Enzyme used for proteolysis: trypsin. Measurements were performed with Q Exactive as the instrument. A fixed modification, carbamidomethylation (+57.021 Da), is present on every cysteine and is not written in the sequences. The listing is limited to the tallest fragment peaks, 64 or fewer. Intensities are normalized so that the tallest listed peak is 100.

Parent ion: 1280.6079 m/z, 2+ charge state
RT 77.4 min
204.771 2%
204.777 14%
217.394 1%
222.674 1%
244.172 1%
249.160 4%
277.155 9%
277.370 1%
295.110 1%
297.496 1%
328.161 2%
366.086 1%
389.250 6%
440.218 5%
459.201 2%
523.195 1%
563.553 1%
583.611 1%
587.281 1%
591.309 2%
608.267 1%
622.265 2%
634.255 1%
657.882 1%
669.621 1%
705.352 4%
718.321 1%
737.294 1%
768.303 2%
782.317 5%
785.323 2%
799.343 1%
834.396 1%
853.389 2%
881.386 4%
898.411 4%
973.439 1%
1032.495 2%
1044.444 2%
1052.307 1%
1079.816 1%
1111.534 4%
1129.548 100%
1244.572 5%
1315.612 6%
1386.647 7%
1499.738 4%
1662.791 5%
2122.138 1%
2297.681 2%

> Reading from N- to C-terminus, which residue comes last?
It is arginine (R).

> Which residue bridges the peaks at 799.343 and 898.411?
Gap: 99.068 | Match: valine (V) | Residue mass: 99.068

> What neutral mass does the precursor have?
2559.201 Da = 2 × (m/z − 1.00728).

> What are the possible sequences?
1) IYYMNNVYLAADPPTENSDITR (confidence 99%)

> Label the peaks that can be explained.
- 1129.548: y10
- 277.155: b2
- 1386.647: y13
- 389.250: y3
- 1315.612: y12
- 1662.791: y15
- 782.317: b6-NH3
- 1244.572: y11
- 440.218: b3
- 1111.534: y10-H2O
- 249.160: a2
- 881.386: b7-NH3
- 705.352: y6
- 898.411: b7
- 1499.738: y14
- 328.161: int NNV
- 459.201: int MNNV
- 1044.444: b8-NH3
- 1032.495: y9
- 591.309: y5
- 523.195: int YMNN
- 834.396: y7
- 799.343: b6
- 295.110: int YM